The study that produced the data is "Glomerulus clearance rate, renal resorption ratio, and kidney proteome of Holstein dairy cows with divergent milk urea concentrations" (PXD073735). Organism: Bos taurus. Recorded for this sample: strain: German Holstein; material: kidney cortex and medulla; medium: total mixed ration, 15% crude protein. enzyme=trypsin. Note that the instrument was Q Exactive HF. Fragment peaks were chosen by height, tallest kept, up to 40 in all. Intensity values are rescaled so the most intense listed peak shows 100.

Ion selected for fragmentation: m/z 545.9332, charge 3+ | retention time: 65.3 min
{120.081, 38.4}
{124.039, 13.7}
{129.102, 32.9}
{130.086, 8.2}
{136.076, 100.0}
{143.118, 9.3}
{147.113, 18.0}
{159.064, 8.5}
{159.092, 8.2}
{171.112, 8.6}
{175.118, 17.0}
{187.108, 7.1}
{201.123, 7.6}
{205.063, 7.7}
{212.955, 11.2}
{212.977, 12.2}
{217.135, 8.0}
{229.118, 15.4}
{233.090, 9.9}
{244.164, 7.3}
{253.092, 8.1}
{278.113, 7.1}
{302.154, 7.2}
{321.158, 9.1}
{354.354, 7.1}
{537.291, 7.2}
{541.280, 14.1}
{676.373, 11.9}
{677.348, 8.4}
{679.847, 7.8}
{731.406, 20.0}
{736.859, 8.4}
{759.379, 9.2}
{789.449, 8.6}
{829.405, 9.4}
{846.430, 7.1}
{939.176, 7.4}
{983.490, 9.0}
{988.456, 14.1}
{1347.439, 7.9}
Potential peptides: {"YNDFLHDPLSLC[Propionamide]K": "99%"}
Formula: C74H110N18O22S
Error: +0.9 ppm
Explained intensity: 54%
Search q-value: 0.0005
Protein: Putative phospholipase B-like 2 (PLBD2, Q2KIY5)
Location: 481-493
Assigned peaks:
m/z 120.081: Imm-F
m/z 129.102: y1-H2O
m/z 130.086: y1-NH3
m/z 136.076: Imm-Y
m/z 147.113: y1
m/z 201.123: internal LS
m/z 253.092: internal HD
m/z 278.113: b2
m/z 321.158: y2
m/z 679.847: y11^2
m/z 731.406: y6
m/z 736.859: y12^2
m/z 829.405: y7-NH3
m/z 846.430: y7
m/z 983.490: y8